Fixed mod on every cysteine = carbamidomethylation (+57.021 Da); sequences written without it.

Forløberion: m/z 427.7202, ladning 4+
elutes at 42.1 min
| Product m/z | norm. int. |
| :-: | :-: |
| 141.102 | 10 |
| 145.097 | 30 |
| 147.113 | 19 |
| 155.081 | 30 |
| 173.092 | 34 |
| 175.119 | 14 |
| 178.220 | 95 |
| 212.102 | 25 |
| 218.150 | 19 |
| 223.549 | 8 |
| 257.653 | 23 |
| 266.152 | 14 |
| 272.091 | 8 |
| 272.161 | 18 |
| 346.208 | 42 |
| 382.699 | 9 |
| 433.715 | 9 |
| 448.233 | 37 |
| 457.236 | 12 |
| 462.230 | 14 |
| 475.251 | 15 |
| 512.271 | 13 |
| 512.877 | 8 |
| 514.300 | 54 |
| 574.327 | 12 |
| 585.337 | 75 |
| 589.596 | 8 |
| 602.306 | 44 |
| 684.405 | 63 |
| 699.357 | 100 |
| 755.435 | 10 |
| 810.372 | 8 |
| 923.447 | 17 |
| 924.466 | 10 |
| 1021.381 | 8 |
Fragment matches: y1 +K (147.11), y2 +A (218.15), y3++ +A (145.10), y4 +G (346.21), y5 +E (475.25), b7 (810.37), b8 +I (923.45), b8++ (462.23), y3-NH3 (272.16), y5-H2O (457.24)
Leading candidate: GMHQK[GG]GGIPNVEGAAK
Est. probability: 99%
Chemical formula: C71H118N24O23S
Precursor error: -0.3 ppm
Bond coverage: 7 of 15
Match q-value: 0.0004
Protein match: Guanine nucleotide-binding protein-like 3 (GNL3, Q9BVP2)
Protein positions: 373-388
Species: Homo sapiens
Observed mass: 1706.852 Da
Residues whose order the peaks leave open: G1-G7, P9-V11

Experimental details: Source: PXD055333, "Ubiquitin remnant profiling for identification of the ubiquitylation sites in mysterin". Source species: Homo sapiens. Cleaved with trypsin. Fragmentation: HCD; instrument: Orbitrap Fusion Lumos.